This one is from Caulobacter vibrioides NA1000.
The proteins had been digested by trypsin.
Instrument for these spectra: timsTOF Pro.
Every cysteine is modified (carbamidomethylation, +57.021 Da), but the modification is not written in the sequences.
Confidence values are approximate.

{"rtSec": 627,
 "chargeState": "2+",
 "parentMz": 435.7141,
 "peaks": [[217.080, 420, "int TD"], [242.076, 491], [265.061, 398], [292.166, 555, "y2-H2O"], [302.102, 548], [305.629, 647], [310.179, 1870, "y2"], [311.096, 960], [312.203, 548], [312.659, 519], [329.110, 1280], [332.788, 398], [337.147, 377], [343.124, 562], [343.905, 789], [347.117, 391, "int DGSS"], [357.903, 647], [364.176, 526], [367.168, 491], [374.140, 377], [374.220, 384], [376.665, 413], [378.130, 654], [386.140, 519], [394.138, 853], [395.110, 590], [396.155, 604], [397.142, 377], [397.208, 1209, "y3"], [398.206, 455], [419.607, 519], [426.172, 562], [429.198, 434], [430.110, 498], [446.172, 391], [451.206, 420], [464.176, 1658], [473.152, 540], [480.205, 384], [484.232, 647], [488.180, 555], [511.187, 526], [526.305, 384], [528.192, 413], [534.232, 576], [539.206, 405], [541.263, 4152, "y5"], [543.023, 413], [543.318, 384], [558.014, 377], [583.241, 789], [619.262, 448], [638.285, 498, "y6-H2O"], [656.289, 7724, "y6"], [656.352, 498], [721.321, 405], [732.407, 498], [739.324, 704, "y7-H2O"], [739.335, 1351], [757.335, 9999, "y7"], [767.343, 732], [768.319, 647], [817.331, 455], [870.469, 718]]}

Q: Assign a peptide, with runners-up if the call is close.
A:
#1 LTDGSSYK - almost certain, 99%

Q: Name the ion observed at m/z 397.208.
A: Identity of m/z 397.208: y3 - the last 3 residues (SYK), charge 1+.

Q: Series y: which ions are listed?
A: y2, y3, y5, y6 and y7.